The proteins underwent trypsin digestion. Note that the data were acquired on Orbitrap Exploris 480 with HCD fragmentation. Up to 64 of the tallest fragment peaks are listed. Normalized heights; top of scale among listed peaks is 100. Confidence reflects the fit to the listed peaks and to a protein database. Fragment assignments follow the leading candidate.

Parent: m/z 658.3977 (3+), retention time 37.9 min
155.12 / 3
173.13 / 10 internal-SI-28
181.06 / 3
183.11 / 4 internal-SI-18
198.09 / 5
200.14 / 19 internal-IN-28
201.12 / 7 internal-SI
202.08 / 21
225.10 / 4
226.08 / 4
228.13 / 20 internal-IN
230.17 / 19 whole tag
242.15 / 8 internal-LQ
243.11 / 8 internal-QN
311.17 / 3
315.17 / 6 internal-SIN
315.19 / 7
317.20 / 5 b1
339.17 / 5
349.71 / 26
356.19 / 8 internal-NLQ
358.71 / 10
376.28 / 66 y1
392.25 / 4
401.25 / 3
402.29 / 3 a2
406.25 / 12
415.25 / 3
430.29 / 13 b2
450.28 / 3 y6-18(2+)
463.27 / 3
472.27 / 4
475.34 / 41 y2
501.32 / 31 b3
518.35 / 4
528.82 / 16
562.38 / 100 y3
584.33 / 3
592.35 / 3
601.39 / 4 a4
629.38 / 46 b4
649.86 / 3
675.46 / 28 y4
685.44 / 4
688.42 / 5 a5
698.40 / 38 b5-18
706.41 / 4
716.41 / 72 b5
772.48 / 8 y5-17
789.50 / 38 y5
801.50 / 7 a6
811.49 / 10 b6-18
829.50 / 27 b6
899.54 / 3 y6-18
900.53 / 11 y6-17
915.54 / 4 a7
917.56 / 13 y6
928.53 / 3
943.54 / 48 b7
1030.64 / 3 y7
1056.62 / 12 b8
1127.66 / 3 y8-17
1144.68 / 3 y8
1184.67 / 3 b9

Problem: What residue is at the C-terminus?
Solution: It is lysine (K).

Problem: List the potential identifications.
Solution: [TMT6plex]-SLAQSINLQNLSVK[TMT6plex] (0.99)